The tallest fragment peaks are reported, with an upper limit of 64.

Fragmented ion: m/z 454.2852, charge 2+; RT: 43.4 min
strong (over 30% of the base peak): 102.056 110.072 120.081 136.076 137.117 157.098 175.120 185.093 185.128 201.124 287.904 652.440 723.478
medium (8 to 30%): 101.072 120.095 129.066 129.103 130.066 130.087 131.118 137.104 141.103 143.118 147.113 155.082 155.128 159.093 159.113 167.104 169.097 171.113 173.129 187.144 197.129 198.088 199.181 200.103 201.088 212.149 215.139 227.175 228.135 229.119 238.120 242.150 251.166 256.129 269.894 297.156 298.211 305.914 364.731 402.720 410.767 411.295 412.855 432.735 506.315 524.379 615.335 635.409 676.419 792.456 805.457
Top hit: SPAQILLR[+10.0083] (likely, 80%) or SPAQILIR[+10.0083] (long shot, 20%)
Mass alone cannot separate the I and L versions.
Observed mass: 906.556 Da
Peak identities, assuming the first:
185.128	y1
298.211	y2
411.295	y3
524.379	y4
652.440	y5
723.478	y6
410.767	y7²⁺
185.093	b2
256.129	b3
635.409	y5-NH3
238.120	b3-H2O
157.098	a2
228.135	a3
297.156	int PAQ
101.072	imm Q

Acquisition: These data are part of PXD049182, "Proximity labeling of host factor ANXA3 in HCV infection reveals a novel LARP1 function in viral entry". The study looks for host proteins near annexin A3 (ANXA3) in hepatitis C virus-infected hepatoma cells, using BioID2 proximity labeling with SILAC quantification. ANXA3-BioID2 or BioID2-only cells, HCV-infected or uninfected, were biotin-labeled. Enzymatic digestion was performed using trypsin. Run on Q Exactive, fragmented with HCD.